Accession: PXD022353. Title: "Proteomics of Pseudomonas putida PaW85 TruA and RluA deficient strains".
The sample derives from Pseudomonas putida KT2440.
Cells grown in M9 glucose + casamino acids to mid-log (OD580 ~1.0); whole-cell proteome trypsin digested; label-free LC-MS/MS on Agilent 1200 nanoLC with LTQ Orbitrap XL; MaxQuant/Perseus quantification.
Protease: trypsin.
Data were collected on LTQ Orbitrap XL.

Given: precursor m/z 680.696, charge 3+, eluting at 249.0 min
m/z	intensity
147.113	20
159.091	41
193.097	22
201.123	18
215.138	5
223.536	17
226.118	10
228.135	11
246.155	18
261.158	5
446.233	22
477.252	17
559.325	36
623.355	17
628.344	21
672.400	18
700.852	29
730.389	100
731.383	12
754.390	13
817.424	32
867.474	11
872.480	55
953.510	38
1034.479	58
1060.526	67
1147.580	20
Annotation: y_1 147.113, W immonium 159.091, y_2 261.158, b_7 623.355, y_12-NH3²⁺ 700.852, y_6 730.389, b_8 754.390, y_7 817.424, b_9 867.474, y_9 1060.526
Match: QALGVPGMLLGWSPLMQNK (90%)
Modifications: none
Theoretical neutral mass: 2039.0696 Da
Share of listed intensity explained: 46%
Bonds covered: 8 of 18
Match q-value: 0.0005
Organism: Pseudomonas putida
Observed mass: 2039.066 Da
Order not shown by the fragments: Q1-G7, G11-W12, P14-Q17